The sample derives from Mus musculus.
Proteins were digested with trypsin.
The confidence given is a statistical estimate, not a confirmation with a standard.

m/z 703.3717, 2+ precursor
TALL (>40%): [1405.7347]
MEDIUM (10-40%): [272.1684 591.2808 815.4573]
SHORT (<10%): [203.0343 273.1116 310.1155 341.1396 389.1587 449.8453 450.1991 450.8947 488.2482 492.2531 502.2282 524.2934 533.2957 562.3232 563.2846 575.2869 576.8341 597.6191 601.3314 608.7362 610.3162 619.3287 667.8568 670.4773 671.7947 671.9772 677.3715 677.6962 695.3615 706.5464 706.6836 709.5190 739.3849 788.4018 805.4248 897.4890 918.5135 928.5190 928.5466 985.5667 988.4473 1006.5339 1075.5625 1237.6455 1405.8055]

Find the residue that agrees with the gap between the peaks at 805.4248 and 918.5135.
It works out to 113.0887, which fits leucine or isoleucine (L/I) (residue mass 113.0841).

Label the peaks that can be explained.
ion	m/z
y2	272.17
y4	488.25
y5	601.33
y7	815.46
y8	928.55
y9^2	533.30
y11	1237.65
y11^2	619.33
y12^2	667.86
b4	341.14
b6	591.28
b8	805.42
b9	918.51
y9-18^2	524.29
y11-18^2	610.32
precursor	1405.73
int DGH	310.12

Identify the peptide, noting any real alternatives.
1) APDGHLITLSEPR (0.99)

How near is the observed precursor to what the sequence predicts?
Using the theoretical m/z of 703.3753, one obtains an error of -5.2 ppm.

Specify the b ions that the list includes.
b4, b6, b8 and b9.

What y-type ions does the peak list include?
y2, y4, y5, y7, y8, y9, y11 and y12.

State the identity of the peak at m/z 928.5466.
The peak at m/z 928.5466 comes from y8, that is, the last 8 residues (LITLSEPR), charge 1+.